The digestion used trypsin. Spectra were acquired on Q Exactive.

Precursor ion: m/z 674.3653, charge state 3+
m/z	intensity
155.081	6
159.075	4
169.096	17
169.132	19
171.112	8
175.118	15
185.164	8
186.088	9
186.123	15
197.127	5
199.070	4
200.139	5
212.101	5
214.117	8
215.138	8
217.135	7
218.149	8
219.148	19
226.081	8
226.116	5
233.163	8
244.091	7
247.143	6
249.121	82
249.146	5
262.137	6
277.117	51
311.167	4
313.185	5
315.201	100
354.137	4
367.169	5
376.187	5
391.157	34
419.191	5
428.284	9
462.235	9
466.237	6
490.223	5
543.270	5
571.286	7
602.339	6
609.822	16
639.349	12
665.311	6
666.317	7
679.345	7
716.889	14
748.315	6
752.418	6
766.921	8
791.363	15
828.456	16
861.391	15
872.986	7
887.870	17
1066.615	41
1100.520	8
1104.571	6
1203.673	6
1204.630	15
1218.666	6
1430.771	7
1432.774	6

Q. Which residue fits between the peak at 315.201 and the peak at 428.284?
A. The interval measures 113.083 and matches leucine or isoleucine (L/I), residue mass 113.084.

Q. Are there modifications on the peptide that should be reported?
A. Nope.

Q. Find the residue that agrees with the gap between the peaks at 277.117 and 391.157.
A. Gap of 114.040 observed, consistent with residue mass 114.043 for asparagine (N).

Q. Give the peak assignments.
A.
315.201	y3
249.121	a2
277.117	b2
1066.615	y10
391.157	b3
169.096	PA internal
186.123	NV-28 internal
716.889	y13(2+)
428.284	y4
226.081	EN-18 internal
214.117	NV internal
218.149	y2
244.091	EN internal
872.986	y16(2+)
571.286	b5-18
1432.774	y13
1203.673	y11
602.339	y11(2+)
466.237	VTQH internal
313.185	NVV internal
367.169	TQH internal
490.223	b4
200.139	y2-18

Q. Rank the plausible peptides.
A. FENVVTQHPTAQQIIPAK (very strong, 99%)

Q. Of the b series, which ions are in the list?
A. b2, b3 and b4.